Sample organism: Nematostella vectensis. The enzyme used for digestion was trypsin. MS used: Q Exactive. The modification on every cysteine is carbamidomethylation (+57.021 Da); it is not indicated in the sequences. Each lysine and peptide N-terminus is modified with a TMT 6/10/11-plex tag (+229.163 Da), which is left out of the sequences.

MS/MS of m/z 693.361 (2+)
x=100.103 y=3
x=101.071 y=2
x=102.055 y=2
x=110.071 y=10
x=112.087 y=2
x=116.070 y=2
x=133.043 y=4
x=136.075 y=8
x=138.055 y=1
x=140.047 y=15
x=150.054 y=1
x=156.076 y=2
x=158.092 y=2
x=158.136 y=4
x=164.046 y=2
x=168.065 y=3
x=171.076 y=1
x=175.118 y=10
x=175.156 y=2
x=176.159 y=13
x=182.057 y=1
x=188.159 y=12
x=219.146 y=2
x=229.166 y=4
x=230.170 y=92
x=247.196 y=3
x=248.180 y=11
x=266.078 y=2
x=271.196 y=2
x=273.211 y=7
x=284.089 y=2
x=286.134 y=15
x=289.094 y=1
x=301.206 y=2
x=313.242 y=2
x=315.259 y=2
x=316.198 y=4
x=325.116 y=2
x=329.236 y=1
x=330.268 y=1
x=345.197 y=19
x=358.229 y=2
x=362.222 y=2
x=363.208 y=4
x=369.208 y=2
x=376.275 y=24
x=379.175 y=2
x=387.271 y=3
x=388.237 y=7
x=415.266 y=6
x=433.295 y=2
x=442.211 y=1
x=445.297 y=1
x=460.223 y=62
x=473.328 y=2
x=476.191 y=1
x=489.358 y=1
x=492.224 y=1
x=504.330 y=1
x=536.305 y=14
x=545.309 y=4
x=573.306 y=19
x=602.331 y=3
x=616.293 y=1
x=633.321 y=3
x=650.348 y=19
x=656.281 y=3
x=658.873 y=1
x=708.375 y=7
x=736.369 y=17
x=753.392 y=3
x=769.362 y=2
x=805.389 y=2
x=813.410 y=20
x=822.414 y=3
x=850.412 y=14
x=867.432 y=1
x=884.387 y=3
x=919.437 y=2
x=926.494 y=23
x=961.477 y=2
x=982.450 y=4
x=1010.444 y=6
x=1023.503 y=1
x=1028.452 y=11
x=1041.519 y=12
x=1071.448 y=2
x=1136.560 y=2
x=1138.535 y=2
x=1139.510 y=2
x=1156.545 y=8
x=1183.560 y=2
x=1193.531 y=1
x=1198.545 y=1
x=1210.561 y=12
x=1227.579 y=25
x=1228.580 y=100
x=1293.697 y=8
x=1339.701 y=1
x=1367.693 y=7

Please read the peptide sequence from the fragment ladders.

In neutral form, the 2+ precursor at m/z 693.361 has a mass of 1384.707 Da.

y ladder, read from the C-terminal end, beginning with water plus a proton (19.018):
y1 376.275: +357.257 = K(+229.16)
y2 536.305: +160.030 = C(+57.02)
y3 650.348: +114.043 = N
y4 813.410: +163.062 = Y
y5 926.494: +113.084 = L/I
y6 1041.519: +115.025 = D
Interval from the last y ion to the full peptide (MH+): 344.20 = D with the terminal +229.16

b series, reading in from the N-terminus, initial value a proton (1.007):
b1 345.197: +344.190 = D with the terminal +229.16
b2 460.223: +115.026 = D
b3 573.306: +113.083 = L/I
b4 736.369: +163.063 = Y
b5 850.412: +114.043 = N
b6 1010.444: +160.032 = C(+57.02)
Delta (MH+ - H2O - last b): 357.26 = K(+229.16)

Peptide: DDLYNCK | calculated mass: 1384.706 Da. Caveat: nothing in these steps tells L from I.

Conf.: 0.99
Peak labels: 376.28 (y(1)); 536.31 (y(2)); 650.35 (y(3)); 813.41 (y(4)); 926.49 (y(5)); 1041.52 (y(6)); 345.20 (b(1)); 460.22 (b(2)); 573.31 (b(3)); 736.37 (b(4)); 850.41 (b(5)); 1010.44 (b(6)); 633.32 (y(3)-NH3); 1023.50 (y(6)-H2O); 442.21 (b(2)-H2O); 545.31 (a(3)); 708.38 (a(4)); 822.41 (a(5)); 982.45 (a(6)); 133.04 (imm(C(cam))); 136.08 (imm(Y)); 230.17 (tag ion)